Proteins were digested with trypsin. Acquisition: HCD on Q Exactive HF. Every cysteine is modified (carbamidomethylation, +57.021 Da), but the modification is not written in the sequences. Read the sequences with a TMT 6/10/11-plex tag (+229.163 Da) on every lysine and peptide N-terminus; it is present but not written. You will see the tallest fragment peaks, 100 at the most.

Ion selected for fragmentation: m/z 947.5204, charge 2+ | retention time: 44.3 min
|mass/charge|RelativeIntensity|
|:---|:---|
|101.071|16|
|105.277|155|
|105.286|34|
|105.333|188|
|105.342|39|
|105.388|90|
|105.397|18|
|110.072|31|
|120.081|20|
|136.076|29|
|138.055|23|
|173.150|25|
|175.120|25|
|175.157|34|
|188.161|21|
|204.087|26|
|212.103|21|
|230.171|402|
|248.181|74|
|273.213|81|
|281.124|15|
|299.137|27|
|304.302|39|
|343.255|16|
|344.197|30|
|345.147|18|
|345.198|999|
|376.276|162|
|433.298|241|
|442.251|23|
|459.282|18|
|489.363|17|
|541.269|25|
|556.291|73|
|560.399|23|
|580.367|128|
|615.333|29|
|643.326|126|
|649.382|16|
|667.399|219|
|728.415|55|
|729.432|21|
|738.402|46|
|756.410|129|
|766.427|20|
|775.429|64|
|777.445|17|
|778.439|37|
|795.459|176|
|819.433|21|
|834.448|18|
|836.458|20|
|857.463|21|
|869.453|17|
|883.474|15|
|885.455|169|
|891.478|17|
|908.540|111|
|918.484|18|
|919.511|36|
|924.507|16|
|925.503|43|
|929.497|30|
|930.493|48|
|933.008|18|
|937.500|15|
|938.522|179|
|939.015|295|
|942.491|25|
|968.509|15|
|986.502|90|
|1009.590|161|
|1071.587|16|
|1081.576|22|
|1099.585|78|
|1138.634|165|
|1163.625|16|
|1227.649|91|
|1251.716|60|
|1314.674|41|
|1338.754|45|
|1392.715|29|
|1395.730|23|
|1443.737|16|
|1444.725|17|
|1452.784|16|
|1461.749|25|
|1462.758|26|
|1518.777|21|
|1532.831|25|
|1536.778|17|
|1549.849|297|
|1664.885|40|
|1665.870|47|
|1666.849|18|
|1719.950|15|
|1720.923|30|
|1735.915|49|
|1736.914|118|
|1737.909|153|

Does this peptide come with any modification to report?
The answer is no.

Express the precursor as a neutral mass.
1893.026 Da, the result of (m/z minus 1.00728) times 2.

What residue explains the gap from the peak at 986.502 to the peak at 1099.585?
The gap is 113.083, which matches leucine or isoleucine (L/I), residue mass 113.084.

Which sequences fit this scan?
DPNSIETLQSFGK [very high]

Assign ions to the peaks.
376.276 is y1, 433.298 is y2, 580.367 is y3, 667.399 is y4, 795.459 is y5, 908.540 is y6, 1009.590 is y7, 1138.634 is y8, 1251.716 is y9, 1338.754 is y10, 1452.784 is y11, 1549.849 is y12, 775.429 is y12++, 345.198 is b1, 442.251 is b2, 556.291 is b3, 643.326 is b4, 756.410 is b5, 885.455 is b6, 986.502 is b7, 1099.585 is b8, 1227.649 is b9, 1314.674 is b10, 1461.749 is b11, 1518.777 is b12, 777.445 is y5-H2O, 1532.831 is y12-NH3, 766.427 is y12-H2O++, 738.402 is b5-H2O, 1081.576 is b8-H2O, 1443.737 is b11-H2O, 1444.725 is b11-NH3, 615.333 is a4, 728.415 is a5, 857.463 is a6, 1071.587 is a8, 938.522 is precursor-H2O++, 939.015 is precursor-NH3++, 212.103 is int(PN), 281.124 is int(PNS-H2O), 299.137 is int(PNS), 101.071 is imm Q, 120.081 is imm F, 230.171 is tag ion, 1462.758 is b11 M+1

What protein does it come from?
Presequence protease, mitochondrial (Pitrm1, A0A0G2K6D5), residues 923 to 935.

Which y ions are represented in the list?
y1, y2, y3, y4, y5, y6, y7, y8, y9, y10, y11 and y12.

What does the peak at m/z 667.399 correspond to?
m/z 667.399 is assigned as y4, that is, the last 4 residues (SFGK), charge 1+.

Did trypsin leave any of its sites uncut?
No.